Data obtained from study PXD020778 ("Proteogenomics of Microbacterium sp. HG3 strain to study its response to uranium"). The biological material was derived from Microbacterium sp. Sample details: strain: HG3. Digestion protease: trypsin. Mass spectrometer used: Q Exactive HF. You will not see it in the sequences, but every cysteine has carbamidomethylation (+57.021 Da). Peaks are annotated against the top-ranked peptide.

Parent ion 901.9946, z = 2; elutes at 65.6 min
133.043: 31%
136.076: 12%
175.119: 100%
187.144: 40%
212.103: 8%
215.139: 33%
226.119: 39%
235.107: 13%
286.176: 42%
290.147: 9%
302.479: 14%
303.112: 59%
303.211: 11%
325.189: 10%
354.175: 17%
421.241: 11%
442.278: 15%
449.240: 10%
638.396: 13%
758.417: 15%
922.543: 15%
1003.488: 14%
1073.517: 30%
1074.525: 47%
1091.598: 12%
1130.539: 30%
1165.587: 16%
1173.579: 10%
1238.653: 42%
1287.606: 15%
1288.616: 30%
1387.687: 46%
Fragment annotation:
  175.12 y(1) +R
  442.28 y(4) +PGL
  638.40 y(6) +PV
  922.54 y(9) +AGR
  215.14 b(2) +TI
  286.18 b(3) +A
  449.24 b(4) +Y
  1165.59 b(11)
  1091.60 y(11)-17
  1238.65 y(12)-17
  187.14 a(2)
  421.24 a(4)
  235.11 AY internal
  136.08 imm Y
Best hit: TIAYVFADAGRPVPGLR
Probability: 90%
Modified residues: none | Formula: C83H131N23O22 | Monoisotopic mass: 1801.9839 Da | Error: -5.1 ppm | Bond coverage: 7 of 16 | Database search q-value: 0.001 | Precursor neutral mass: 1801.975 Da | Order taken from the database: T1-I2, V5-D8, A9-R11, P12-V13, P14-L16